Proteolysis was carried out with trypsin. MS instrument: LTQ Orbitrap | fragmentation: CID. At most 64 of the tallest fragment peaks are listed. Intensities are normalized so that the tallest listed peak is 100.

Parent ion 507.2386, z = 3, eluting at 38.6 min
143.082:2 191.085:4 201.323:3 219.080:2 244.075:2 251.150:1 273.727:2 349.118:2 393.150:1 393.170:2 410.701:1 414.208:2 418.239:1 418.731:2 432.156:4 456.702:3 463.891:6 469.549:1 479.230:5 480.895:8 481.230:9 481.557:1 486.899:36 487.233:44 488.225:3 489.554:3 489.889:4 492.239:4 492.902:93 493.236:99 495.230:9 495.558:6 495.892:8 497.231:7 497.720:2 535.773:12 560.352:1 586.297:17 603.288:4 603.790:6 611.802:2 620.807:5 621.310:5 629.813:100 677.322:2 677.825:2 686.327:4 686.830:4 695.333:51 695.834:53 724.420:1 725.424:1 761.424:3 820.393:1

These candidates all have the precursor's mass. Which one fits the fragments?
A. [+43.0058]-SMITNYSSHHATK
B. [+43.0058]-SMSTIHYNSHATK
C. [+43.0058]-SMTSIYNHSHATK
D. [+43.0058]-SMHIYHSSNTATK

B; [+43.0058]-SMSTIHYNSHATK.

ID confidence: probable, 85%
Peak assignments: b2-H2O+ at 244.075; b3+ at 349.118; y7++ at 410.701; b4-H2O+ at 432.156; y12+++ at 463.891; y8++ at 479.230; y9++ at 535.773; y10++ at 586.297; y11-H2O++ at 620.807; y11-H2O++ iso1 at 621.310; y11++ at 629.813; y12-H2O++ at 686.327; y12-H2O++ iso1 at 686.830; y12++ at 695.333; y12++ iso1 at 695.834; y7+ at 820.393